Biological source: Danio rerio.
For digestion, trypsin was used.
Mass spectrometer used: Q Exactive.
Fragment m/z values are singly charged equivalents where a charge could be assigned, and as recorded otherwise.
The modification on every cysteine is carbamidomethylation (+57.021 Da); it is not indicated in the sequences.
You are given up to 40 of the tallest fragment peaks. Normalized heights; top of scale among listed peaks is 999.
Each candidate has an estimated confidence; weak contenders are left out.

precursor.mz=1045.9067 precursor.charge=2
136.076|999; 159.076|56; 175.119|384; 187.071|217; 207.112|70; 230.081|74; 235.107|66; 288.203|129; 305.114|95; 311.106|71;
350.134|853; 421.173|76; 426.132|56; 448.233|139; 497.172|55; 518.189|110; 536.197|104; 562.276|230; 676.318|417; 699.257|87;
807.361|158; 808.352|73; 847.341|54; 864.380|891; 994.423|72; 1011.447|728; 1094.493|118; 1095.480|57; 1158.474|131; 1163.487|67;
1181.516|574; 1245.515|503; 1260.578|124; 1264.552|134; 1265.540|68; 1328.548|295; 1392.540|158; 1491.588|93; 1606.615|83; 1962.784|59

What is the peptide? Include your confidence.
1) GEYADYM(+15.99)SM(+15.99)FGMNNCIR [99%]

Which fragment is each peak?
175.119 = y1; 288.203 = y2; 448.233 = y3; 562.276 = y4; 676.318 = y5; 807.361 = y6; 864.380 = y7; 1011.447 = y8; 1158.474 = y9; 1245.515 = y10; 1392.540 = y11; 187.071 = b2; 350.134 = b3; 421.173 = b4; 536.197 = b5; 699.257 = b6; 994.423 = y8-NH3; 1181.516 = y10-CH4SO; 1328.548 = y11-CH4SO; 518.189 = b5-H2O; 159.076 = a2; 207.112 = internal YA-CO; 235.107 = internal YA; 311.106 = internal YM(+15.99); 426.132 = internal DYM(+15.99); 497.172 = internal ADYM(+15.99); 136.076 = imm Y

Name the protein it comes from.
Crystallin, gamma M2d16 isoform X1 (crygm2d16, A0AB32TY76), residues 71 to 87; it is shared, with other genes numbering 10.